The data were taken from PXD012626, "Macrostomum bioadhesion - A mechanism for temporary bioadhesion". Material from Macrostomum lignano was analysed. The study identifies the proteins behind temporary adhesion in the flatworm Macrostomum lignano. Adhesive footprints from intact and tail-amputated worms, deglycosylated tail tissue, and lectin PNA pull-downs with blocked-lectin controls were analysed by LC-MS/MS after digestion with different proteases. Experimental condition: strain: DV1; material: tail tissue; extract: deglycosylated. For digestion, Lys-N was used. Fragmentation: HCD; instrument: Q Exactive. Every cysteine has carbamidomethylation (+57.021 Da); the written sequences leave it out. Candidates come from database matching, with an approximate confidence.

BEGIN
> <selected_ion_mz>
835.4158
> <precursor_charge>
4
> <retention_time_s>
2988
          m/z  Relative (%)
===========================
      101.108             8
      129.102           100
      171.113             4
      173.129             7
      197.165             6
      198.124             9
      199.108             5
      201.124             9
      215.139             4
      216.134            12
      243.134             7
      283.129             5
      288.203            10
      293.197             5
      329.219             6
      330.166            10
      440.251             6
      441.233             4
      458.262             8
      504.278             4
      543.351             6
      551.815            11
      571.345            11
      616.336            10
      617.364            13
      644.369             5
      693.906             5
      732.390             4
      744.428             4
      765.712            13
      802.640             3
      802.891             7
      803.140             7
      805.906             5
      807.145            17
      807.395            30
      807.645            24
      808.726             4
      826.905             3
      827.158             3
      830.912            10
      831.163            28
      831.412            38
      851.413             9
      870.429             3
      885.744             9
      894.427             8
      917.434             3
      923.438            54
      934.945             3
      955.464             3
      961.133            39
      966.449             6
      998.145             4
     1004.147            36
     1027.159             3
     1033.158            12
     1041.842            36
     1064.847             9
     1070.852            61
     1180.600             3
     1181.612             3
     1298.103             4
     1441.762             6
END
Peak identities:
mz,ion
288.203,y2 +RL
504.278,y4 +SE
617.364,y5 +L
732.390,y6 +D
551.815,y9(2+) +TIR
616.336,y10(2+) +E
805.906,y13(2+) +SYE
870.429,y14(2+) +E
934.945,y15(2+) +E
765.712,y19(3+)
808.726,y20(3+) +E
851.413,y21(3+) +Q
894.427,y22(3+) +E
923.438,y23(3+) +S
961.133,y24(3+) +I
1004.147,y25(3+) +E
1041.842,y26(3+) +L
1070.852,y27(3+) +S
216.134,b2 +KS
329.219,b3 +L
458.262,b4 +E
571.345,b5 +I
198.124,b2-H2O
199.108,b2-NH3
440.251,b4-H2O
441.233,b4-NH3
101.108,a1
543.351,a5
830.912,prec-H2O(4+)
831.163,prec-NH3(4+)
173.129,int. SL-CO
201.124,int. SL
215.139,int. TI
243.134,int. LE
330.166,int. SLE
831.412,prec-NH3(4+) 13C
Putative peptide: KSLEISEQEAAQREESYEETIRDLSERL
Match probability: 99%
Modified residues: none
Theoretical neutral mass: 3337.6274 Da
Bond coverage: 18 of 27
Observed mass: 3337.634 Da
Stretches of unproven order: A10-R13, S16-E18, T20-R22, S25-E26, R27-L28